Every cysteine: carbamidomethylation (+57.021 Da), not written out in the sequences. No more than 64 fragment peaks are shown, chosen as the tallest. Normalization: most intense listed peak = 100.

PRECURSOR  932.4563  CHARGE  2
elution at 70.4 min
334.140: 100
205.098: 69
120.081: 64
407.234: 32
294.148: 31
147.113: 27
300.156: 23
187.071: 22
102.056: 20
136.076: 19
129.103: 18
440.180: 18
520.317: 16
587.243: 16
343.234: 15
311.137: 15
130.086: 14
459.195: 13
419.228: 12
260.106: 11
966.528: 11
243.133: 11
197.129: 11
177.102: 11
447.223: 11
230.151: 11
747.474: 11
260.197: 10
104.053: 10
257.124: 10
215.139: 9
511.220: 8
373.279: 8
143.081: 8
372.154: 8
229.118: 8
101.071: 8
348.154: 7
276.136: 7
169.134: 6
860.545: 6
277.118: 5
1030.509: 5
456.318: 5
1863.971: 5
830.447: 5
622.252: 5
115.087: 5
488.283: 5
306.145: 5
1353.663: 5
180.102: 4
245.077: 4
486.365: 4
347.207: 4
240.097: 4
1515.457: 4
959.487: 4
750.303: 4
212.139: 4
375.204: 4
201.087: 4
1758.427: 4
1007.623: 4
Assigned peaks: 147.113 y1 +K | 294.148 y2 +M(+15.99) | 407.234 y3 +L | 520.317 y4 +I | 830.447 y6 +FY | 959.487 y7 +E | 205.098 b2 +FG | 334.140 b3 +E | 447.223 b4 +I | 129.103 y1-18 | 130.086 y1-17 | 230.151 y2-64 | 276.136 y2-18 | 277.118 y2-17 | 343.234 y3-64 | 456.318 y4-64 | 966.528 y8-64 | 177.102 a2 | 306.145 a3 | 419.228 a4 | 187.071 GE internal | 201.087 AE internal | 215.139 EI-28 internal | 243.133 EI internal | 257.124 QQ internal | 260.106 MQ internal | 300.156 GEI internal | 311.137 FY internal | 348.154 AEF internal | 440.180 EFY internal | 511.220 AEFY internal | 101.071 imm Q | 102.056 imm E | 104.053 imm M | 120.081 imm F | 136.076 imm Y
Candidate peptides:
1) FGEIMQQAEFYILM(+15.99)K [99%]
Chemical formula: C86H130N18O24S2
Calculated monoisotopic mass: 1862.8947 Da
Explained intensity: 79%
Backbone bonds with an ion: 9 of 14
Protein match: Glycine reductase complex protein GrdC (grdC, S6A7X5)
Residues whose order the peaks leave open: F1-G2, M5-A8, F10-Y11
Probably mixed in: AAIDENDQFLGGFIIIK (2+, m/z 932.50): 143.081 b2 | 260.197 y2 | 373.279 y3 | 486.365 y4 | 747.474 y7 | 1007.623 y9

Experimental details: Enzymatic digestion was performed using trypsin. Recorded on Q Exactive.